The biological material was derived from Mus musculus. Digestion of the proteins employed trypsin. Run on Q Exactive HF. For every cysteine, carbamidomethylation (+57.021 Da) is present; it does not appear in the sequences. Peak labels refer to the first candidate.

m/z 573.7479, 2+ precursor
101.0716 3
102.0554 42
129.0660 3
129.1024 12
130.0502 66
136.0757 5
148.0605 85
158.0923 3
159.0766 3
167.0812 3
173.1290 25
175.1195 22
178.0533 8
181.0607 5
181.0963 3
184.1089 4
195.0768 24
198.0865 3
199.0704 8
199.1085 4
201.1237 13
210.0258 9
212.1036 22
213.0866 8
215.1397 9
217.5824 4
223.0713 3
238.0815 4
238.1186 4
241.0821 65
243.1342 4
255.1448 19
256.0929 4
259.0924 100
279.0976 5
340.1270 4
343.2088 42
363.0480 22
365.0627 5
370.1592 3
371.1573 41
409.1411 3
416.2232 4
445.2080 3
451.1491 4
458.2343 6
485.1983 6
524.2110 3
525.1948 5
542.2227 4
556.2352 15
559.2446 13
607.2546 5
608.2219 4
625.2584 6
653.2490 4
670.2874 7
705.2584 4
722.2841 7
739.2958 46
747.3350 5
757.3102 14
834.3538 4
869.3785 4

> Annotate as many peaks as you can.
* 259.0924 = y2-H2O
* 148.0605 = y1
* 130.0502 = y1-H2O
* 739.2958 = b8-H2O
* 102.0554 = E immonium
* 371.1573 = int PTGD
* 173.1290 = int SL-CO
* 195.0768 = b2-NH3
* 212.1036 = b2
* 556.2352 = int PTGDGQ
* 757.3102 = b8
* 201.1237 = int SL
* 215.1397 = int LE-CO
* 670.2874 = b7
* 485.1983 = b5
* 525.1948 = b6-NH3
* 243.1342 = int LE
* 184.1089 = a2
* 653.2490 = b7-NH3
* 542.2227 = b6
* 834.3538 = y8
* 199.1085 = int PT
* 181.0963 = int PT-H2O
* 101.0716 = Q immonium
* 524.2110 = b6-H2O
* 159.0766 = int TG

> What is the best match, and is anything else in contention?
NPTGDGQSLEE
Confidence: 99%

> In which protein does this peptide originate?
Protein mono-ADP-ribosyltransferase PARP3 (Parp3, Q3ULW8), residues 241 to 251.

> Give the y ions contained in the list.
y1 and y8.

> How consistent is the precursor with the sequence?
m/z (calc) = 573.7491; error = -2.1 ppm.